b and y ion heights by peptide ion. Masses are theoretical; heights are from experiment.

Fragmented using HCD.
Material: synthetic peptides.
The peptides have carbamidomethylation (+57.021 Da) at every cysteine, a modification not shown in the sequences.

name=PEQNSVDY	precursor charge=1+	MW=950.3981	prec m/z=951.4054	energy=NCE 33
182.081 <2> y1
227.103 <61> b2
297.108 <8> y2
355.161 <100> b3
469.204 <42> b4
556.236 <37> b5
655.305 <8> b6
725.310 <4> y6
770.332 <18> b7

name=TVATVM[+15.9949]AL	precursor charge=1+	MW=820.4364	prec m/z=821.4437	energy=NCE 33
201.123 <55> b2
272.160 <39> b3
350.174 <100> y3
373.208 <41> b4
449.243 <20> y4
472.277 <12> b5
550.291 <7> y5
619.312 <6> b6
621.328 <5> y6

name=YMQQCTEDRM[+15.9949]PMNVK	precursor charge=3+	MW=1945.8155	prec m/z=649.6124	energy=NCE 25
147.113 <3> y1
295.111 <17> b2
360.224 <1> y3
423.170 <6> b3
446.231 <2> y7++
503.744 <3> y8++
551.228 <2> b4
568.265 <4> y9++
618.789 <8> y10++
698.805 <24> y11++
762.834 <41> y12++
826.863 <100> y13++
891.454 <2> y7
892.383 <26> y14++